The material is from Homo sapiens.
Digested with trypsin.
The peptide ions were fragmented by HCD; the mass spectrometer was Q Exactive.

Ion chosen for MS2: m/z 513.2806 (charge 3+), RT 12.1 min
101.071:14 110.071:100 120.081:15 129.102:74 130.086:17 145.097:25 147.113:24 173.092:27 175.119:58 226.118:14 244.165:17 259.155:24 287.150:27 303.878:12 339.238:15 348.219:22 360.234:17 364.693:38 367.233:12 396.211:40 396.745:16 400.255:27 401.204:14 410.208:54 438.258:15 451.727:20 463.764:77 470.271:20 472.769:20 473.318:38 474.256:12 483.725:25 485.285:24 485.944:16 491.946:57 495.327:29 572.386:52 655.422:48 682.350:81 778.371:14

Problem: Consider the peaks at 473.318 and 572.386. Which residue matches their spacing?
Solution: The gap equals 99.068 and corresponds to valine (V), which has a residue mass of 99.068.

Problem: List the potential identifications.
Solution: LRAEPDHM[Oxidation]VLGKR, 0.99

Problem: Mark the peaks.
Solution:
110.071	Imm-H
175.119	y1
360.234	y3
401.204	b7-H2O²⁺
410.208	b7²⁺
470.271	b4
473.318	y4
483.725	b8²⁺
491.946	parent-CH4SO³⁺
572.386	y5
655.422	y6-CH4SO
682.350	b6